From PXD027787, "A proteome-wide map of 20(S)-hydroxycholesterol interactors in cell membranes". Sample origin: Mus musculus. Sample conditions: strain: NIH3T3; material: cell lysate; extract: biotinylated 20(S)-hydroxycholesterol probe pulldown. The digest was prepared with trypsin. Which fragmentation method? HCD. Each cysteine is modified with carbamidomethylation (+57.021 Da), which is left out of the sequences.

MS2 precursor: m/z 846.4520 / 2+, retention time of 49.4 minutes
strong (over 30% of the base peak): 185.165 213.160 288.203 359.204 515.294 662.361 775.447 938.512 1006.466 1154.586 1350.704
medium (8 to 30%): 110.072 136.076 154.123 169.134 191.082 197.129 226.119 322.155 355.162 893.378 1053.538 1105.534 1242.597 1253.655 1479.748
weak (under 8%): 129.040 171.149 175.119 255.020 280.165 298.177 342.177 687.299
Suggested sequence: LVEPVTDYLFGVPSR (very high, 99%)
PTMs: none | Formula: C79H122N18O23 | Explained intensity: 70% | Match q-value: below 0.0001 | Protein: Platelet-derived growth factor receptor beta (Pdgfrb, P05622) | Position in protein: 256-270 | Protein's organism: Mus musculus | Measured neutral mass: 1690.889 Da
Interpreted peaks: 136.076 [imm Y] | 169.134 [internal PV-CO] | 175.119 [y1] | 185.165 [a2] | 197.129 [internal PV] | 213.160 [b2] | 280.165 [internal PVT-H2O] | 298.177 [internal PVT] | 342.177 [y3-NH3] | 359.204 [y3] | 515.294 [y5] | 662.361 [y6] | 775.447 [y7] | 938.512 [y8] | 1053.538 [y9] | 1154.586 [y10] | 1253.655 [y11] | 1350.704 [y12] | 1479.748 [y13]